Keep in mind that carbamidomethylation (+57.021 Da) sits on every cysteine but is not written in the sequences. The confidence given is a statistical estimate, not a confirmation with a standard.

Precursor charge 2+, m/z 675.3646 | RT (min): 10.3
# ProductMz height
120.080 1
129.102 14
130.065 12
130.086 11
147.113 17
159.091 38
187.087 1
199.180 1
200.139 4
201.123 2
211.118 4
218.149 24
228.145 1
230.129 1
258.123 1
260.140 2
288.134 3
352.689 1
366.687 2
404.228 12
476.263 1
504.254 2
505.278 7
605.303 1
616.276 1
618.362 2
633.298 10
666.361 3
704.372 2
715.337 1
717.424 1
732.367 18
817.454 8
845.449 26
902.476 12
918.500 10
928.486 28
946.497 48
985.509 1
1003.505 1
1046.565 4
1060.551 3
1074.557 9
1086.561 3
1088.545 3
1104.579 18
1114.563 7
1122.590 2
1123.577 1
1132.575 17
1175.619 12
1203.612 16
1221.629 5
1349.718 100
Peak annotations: 147.11 [y1 +K], 218.15 [y2 +A], 404.23 [y3 +W], 505.28 [y4 +T], 618.36 [y5 +L], 717.42 [y6 +V], 1122.59 [y9 +FEE], 228.15 [b2 +AR], 504.25 [b4 +FE], 633.30 [b5 +E], 732.37 [b6 +V], 366.69 [b6²⁺], 845.45 [b7 +L], 946.50 [b8 +T], 1132.58 [b9 +W], 1203.61 [b10 +A], 129.10 [y1-H2O], 130.09 [y1-NH3], 200.14 [y2-H2O], 201.12 [y2-NH3], 1104.58 [y9-H2O], 211.12 [b2-NH3], 616.28 [b5-NH3], 715.34 [b6-NH3], 928.49 [b8-H2O], 1114.56 [b9-H2O], 476.26 [a4], 605.30 [a5], 704.37 [a6], 817.45 [a7], 918.50 [a8], 1175.62 [a10], 666.36 [prec-H2O²⁺], 1349.72 [prec], 230.13 [int. WA-CO], 258.12 [int. WA], 260.14 [int. TW-CO], 288.13 [int. TW], 120.08 [F immonium], 159.09 [W immonium]
Peptide: ARFEEVLTWAK [99%]
Modifications: none
Elemental formula: C63H96N16O17
Mass error: +0.5 ppm
Intensity explained: 89%
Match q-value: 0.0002
Neutral mass: 1348.715 Da
Residues the ladder does not order: A1-R2, F3-E4

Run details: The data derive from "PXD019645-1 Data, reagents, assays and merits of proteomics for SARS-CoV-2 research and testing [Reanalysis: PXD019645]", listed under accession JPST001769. Peptides were produced with trypsin as the protease. Data acquired on Orbitrap Fusion Lumos.